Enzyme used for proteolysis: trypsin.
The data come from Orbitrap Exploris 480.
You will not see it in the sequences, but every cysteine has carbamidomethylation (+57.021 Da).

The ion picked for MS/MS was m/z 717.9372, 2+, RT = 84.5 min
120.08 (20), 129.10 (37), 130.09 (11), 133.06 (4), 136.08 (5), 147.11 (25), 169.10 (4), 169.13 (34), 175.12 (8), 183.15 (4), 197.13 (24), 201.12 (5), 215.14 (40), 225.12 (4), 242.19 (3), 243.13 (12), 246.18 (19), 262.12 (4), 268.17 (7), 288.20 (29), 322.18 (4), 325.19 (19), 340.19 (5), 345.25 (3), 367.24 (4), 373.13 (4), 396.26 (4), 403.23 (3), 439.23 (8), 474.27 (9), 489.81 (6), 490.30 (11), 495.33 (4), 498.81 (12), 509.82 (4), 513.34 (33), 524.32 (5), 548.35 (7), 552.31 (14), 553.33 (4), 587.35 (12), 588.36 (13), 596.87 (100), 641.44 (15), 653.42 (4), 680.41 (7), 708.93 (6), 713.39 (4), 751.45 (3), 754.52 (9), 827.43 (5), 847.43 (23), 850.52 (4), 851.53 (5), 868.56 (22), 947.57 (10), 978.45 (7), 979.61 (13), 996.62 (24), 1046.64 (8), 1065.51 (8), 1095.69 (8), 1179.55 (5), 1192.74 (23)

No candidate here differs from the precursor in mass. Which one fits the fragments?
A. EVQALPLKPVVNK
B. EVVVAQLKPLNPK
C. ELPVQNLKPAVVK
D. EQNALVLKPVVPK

C, namely ELPVQNLKPAVVK. b and y ions with a match: 3 for A, 2 for B, 16 for C and 2 for D.

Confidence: secure
Interpreted peaks: {"596.87": "y11^2+", "215.14": "a2", "129.10": "y1-H2O", "169.13": "internal-PV-CO", "513.34": "y5", "147.11": "y1", "197.13": "internal-PV", "996.62": "y9", "1192.74": "y11", "868.56": "y8", "246.18": "y2", "325.19": "internal-PVQ", "641.44": "y6", "552.31": "internal-PVQNL", "588.36": "y11-NH3^2+", "243.13": "b2", "498.81": "y9^2+", "130.09": "y1-NH3", "490.30": "y9-NH3^2+", "754.52": "y7", "439.23": "internal-PVQN", "1095.69": "y10", "268.17": "internal-PAV", "548.35": "y10^2+", "680.41": "internal-PVQNLK", "708.93": "p-H2O^2+", "340.19": "b3", "851.53": "y8-NH3", "169.10": "internal-PA", "322.18": "b3-H2O", "396.26": "internal-KPAV", "367.24": "internal-PAVV", "653.42": "y12^2+", "225.12": "b2-H2O", "242.19": "internal-LK", "345.25": "y3"}